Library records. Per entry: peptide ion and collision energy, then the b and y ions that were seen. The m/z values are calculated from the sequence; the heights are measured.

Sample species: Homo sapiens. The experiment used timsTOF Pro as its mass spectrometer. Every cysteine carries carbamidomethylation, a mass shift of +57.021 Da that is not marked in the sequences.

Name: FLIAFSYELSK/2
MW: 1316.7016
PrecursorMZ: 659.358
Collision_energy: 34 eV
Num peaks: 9
261.1598 53 b2
374.2438 77 b3
476.2715 41 y4
592.3494 21 b5
639.3348 44 y5
726.3668 39 y6
873.4352 46 y7
944.4724 100 y8
1057.5564 35 y9

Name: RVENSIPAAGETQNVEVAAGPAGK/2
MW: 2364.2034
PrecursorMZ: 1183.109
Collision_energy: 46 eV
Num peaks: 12
372.2242 100 y4
429.2456 57 y5
499.2623 28 b4
500.2827 52 y6
571.3198 72 y7
670.3882 45 y8
699.3784 48 b6
867.4683 63 b8
898.4993 28 y10
938.5054 11 b9
1124.5695 26 b11
1225.6172 39 b12

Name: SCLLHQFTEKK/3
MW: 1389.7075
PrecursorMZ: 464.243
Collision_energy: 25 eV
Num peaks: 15
248.0699 96 b2
275.2078 62 y2
361.1540 20 b3
404.2504 30 y3
459.2456 97 y7^2
474.2381 100 b4
494.2395 44 b8^2
505.2980 62 y4
515.7877 75 y8^2
572.3297 49 y9^2
652.3450 85 y10^2
652.3665 52 y5
739.3556 46 b6
780.4250 36 y6
917.4839 44 y7

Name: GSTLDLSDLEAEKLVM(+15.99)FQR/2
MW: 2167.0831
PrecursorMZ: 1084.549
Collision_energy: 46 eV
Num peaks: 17
246.1084 55 b3
303.1775 100 y2
359.1925 84 b4
450.2459 12 y3
474.2195 60 b5
587.3035 60 b6
597.2814 29 y4
674.3356 48 b7
696.3497 24 y5
789.3625 25 b8
809.4338 43 y6
902.4465 82 b9
937.5288 65 y7
1137.6085 70 y9
1379.7351 29 y11
1472.7479 12 b14
1494.7621 33 y12

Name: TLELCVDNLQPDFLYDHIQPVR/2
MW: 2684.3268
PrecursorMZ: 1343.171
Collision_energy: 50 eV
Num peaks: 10
371.2401 35 y3
457.2657 84 b4
499.2987 100 y4
612.3828 57 y5
716.3647 79 b6
749.4417 47 y6
864.4686 92 y7
1027.5320 39 y8
1058.5187 65 b9
1283.6300 79 b11

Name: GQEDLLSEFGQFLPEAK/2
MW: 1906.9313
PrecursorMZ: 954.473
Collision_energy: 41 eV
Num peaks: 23
218.1499 14 y2
315.1299 18 b3
347.1925 16 y3
430.1569 57 b4
444.2453 100 y4
543.2409 53 b5
557.3293 62 y5
656.3250 30 b6
704.3978 22 y6
743.3570 14 b7
832.4564 21 y7
872.3996 24 b8
889.4778 27 y8
1019.4680 4 b9
1036.5463 12 y9
1076.4895 15 b10
1165.5887 14 y10
1204.5481 15 b11
1252.6208 16 y11
1351.6165 13 b12
1365.7048 8 y12
1464.7006 7 b13
1478.7889 4 y13

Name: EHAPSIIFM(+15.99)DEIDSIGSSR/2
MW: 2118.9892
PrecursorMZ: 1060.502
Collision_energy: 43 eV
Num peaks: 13
267.1088 87 b2
338.1459 100 b3
406.2045 32 y4
519.2885 85 y5
522.2307 49 b5
635.3148 38 b6
721.3475 55 y7
748.3988 53 b7
895.4672 42 b8
1042.5027 45 b9
1078.5011 69 y10
1157.5295 11 b10
1372.6050 30 y12

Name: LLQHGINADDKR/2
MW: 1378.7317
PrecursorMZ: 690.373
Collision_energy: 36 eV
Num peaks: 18
227.1754 18 b2
303.2139 100 y2
355.2340 21 b3
418.2408 32 y3
492.2929 22 b4
533.2678 45 y4
549.3143 36 b5
604.3049 18 y5
662.3984 38 b6
718.3478 79 y6
776.4413 25 b7
831.4319 54 y7
847.4785 17 b8
888.4534 97 y8
1025.5123 43 y9
1077.5323 12 b10
1153.5708 15 y10
1205.6273 10 b11

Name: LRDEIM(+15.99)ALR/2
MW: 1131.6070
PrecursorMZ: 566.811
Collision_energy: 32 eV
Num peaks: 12
288.2030 75 y2
359.2401 44 y3
385.2194 43 b3
506.2755 40 y4
514.2620 100 b4
619.3596 43 y5
627.3461 41 b5
748.4022 56 y6
774.3815 53 b6
845.4186 74 b7
863.4291 27 y7
958.5026 51 b8